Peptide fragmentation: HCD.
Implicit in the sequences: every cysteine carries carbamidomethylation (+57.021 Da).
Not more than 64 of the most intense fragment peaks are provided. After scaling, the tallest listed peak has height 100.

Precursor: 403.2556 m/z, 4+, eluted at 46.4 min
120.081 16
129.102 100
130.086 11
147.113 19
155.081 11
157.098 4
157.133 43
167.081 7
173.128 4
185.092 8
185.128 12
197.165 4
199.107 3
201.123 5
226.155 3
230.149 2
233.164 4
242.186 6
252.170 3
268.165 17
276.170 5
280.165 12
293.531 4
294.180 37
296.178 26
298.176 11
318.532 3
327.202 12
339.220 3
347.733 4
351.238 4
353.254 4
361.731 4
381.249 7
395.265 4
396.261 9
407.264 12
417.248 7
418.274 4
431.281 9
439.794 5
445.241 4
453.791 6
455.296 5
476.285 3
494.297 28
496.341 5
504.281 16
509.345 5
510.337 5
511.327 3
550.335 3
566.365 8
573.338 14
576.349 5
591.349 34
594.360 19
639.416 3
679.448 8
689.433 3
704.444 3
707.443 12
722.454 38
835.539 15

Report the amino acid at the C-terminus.
Residue: lysine (K).

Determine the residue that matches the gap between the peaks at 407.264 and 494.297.
A difference of 87.033 is observed; it matches serine (S), residue mass 87.032.

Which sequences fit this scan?
ALKPTKPGLLPSLFK
Estimated probability: 0.99

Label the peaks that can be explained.
m/z 120.08: imm F
m/z 129.10: y1-H2O
m/z 130.09: y1-NH3
m/z 147.11: y1
m/z 157.13: a2
m/z 185.13: b2
m/z 268.17: int PGL
m/z 276.17: y2-H2O
m/z 280.17: int LPS-H2O
m/z 294.18: y2
m/z 296.18: y5^2
m/z 298.18: int LPS
m/z 327.20: int KPT
m/z 381.25: int PGLL
m/z 396.26: int KPGL
m/z 407.26: y3
m/z 445.24: int PSLF
m/z 453.79: b9^2
m/z 455.30: int KPTK
m/z 476.29: y4-H2O
m/z 494.30: y4
m/z 510.34: b10^2
m/z 511.33: b5
m/z 573.34: y5-H2O
m/z 591.35: y5
m/z 594.36: int PTKPGL
m/z 639.42: b6

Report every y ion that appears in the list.
y1, y2, y3, y4 and y5.

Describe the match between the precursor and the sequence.
The theoretical value, m/z 403.2565, yields a relative error of -2.1 ppm.